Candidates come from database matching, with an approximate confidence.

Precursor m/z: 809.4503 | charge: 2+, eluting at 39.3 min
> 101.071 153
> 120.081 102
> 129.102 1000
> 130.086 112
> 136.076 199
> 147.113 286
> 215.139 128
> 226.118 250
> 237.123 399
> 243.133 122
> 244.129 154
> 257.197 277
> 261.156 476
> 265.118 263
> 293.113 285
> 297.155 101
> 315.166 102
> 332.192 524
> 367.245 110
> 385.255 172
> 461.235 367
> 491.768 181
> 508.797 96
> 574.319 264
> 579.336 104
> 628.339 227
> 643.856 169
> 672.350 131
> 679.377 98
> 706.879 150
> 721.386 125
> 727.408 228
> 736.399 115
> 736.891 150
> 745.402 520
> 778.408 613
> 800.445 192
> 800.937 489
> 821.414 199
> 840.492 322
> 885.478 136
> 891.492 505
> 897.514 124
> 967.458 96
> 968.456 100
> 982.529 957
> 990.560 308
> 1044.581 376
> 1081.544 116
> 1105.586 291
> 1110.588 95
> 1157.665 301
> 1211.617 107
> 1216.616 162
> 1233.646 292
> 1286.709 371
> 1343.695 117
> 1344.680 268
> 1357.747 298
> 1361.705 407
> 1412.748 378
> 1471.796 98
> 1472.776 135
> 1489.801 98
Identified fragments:
y1 147.113
y2 261.156
y3 332.192
y4 461.235
y5 574.319
y6 721.386
y7 778.408
y8 891.492
y9 990.560
y10 1105.586
y11 1233.646
y12 1361.705
y13 1489.801
y13^2 745.402
b2 257.197
b3 385.255
b5 628.339
b6 727.408
b7 840.492
b8 897.514
b9 1044.581
b10 1157.665
b10^2 579.336
b11 1286.709
b11^2 643.856
b12 1357.747
b12^2 679.377
b13 1471.796
b13^2 736.399
y1-18 129.102
y1-17 130.086
y2-17 244.129
y3-17 315.166
y11-17 1216.616
y12-18 1343.695
y12-17 1344.680
y12-18^2 672.350
y13-17 1472.776
y13-17^2 736.891
b3-18 367.245
prec-18^2 800.445
prec-17^2 800.937
internal LE-28 215.139
internal LE 243.133
imm. Q 101.071
imm. F 120.081
Suggested sequence: KKQQDVLGFLEANK (confidence 99%)
Modified residues: none
Elemental formula: C72H120N20O22
Precursor mass error: -1.6 ppm
Cleavages seen: 13 of 13
Precursor neutral mass: 1616.886 Da

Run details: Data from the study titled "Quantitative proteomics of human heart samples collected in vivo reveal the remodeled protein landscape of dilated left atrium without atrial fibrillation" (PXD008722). In terms of species, the sample is from Homo sapiens. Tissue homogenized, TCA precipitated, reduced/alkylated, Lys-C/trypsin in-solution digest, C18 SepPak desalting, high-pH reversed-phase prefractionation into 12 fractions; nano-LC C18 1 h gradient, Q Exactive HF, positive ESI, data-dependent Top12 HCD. Recorded for this sample: material: right atrium biopsy; clinical group: mitral valve regurgitation; fraction: 1. Proteins were cut into peptides with trypsin. Fragmentation | HCD.